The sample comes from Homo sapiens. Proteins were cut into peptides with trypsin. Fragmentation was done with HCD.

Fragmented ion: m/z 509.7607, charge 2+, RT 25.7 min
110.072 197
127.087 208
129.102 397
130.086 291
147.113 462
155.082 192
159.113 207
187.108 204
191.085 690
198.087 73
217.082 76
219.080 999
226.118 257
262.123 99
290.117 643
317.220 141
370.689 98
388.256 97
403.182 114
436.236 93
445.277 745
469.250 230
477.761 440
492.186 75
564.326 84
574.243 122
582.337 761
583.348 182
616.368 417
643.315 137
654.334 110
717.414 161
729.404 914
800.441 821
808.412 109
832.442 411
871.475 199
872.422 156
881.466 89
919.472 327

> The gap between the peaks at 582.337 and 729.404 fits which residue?
For a gap of 147.067, the match is phenylalanine (F), with residue mass 147.068.

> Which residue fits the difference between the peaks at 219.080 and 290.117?
Difference 71.037, in line with alanine (A) (residue mass 71.037).

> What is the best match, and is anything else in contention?
M(ox)AAFHGAGLK (0.99)

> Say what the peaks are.
110.072 imm. H | 129.102 y_1-18 | 130.086 y_1-17 | 147.113 y_1 | 155.082 b_2-64 | 191.085 a_2 | 219.080 b_2 | 226.118 b_3-64 | 262.123 a_3 | 290.117 b_3 | 317.220 y_3 | 388.256 y_4 | 445.277 y_5 | 477.761 precursor-64^2+ | 574.243 b_5 | 582.337 y_6 | 729.404 y_7 | 800.441 y_8 | 808.412 b_9-64 | 871.475 y_9

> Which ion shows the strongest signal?
You are looking at b_2 at m/z 219.080, which corresponds to the first 2 residues (MA), charge 1+.

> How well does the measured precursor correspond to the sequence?
Since the calculated m/z is 509.7606, the error works out to +0.3 ppm.

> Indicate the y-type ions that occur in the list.
y1, y3, y4, y5, y6, y7, y8 and y9.